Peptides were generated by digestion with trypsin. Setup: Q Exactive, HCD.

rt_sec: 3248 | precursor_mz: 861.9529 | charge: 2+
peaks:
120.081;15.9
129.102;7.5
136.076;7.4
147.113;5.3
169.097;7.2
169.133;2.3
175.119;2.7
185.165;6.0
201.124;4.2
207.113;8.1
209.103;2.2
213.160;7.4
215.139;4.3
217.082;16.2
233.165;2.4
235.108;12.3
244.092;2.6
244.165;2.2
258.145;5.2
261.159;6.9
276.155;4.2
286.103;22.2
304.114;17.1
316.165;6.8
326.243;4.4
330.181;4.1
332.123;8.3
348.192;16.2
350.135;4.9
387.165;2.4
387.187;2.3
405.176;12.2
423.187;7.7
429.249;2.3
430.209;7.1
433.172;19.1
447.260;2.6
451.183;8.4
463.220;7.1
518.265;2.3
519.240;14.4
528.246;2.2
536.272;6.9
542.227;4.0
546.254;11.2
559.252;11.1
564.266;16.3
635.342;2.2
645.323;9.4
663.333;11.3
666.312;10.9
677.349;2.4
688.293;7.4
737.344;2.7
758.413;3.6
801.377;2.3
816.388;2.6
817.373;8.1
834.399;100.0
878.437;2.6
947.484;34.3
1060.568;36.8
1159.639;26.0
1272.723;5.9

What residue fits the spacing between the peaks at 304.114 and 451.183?
They sit 147.069 apart, and that matches phenylalanine (F) (residue mass 147.068).

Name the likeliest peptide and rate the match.
  TDSFLVIIPAFNEEK [secure]

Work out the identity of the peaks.
  120.08 imm F
  129.10 y1-H2O
  147.11 y1
  169.10 PA internal
  185.17 LV-CO internal
  207.11 SF-CO internal
  213.16 LV internal
  217.08 b2
  233.17 FL-CO internal
  235.11 SF internal
  244.09 NE internal
  258.15 y2-H2O
  261.16 FL internal
  276.16 y2
  286.10 b3-H2O
  304.11 b3
  316.17 PAF internal
  326.24 LVI internal
  330.18 SFL-H2O internal
  332.12 DSF-H2O internal
  348.19 SFL internal
  350.14 DSF internal
  387.19 y3-H2O
  423.19 a4
  429.25 IPAF internal
  430.21 PAFN internal
  433.17 b4-H2O
  447.26 SFLV internal
  451.18 b4
  463.22 DSFL internal
  519.24 y4
  536.27 a5
  546.25 b5-H2O
  559.25 PAFNE internal
  564.27 b5
  635.34 a6
  645.32 b6-H2O
  663.33 b6
  666.31 y5
  688.29 PAFNEE internal
  737.34 y6
  758.41 b7-H2O
  816.39 y7-H2O
  817.37 y7-NH3
  834.40 y7
  947.48 y8
  1060.57 y9
  1159.64 y10
  1272.72 y11

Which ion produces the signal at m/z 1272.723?
The m/z 1272.723 peak is y11, meaning the last 11 residues (LVIIPAFNEEK), charge 1+.

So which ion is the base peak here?
m/z 834.399 is assigned as y7, that is, the last 7 residues (PAFNEEK), charge 1+.

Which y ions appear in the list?
y1, y2, y4, y5, y6, y7, y8, y9, y10 and y11.

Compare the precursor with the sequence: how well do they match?
The deviation from the calculated m/z of 861.9511 is +2.1 ppm.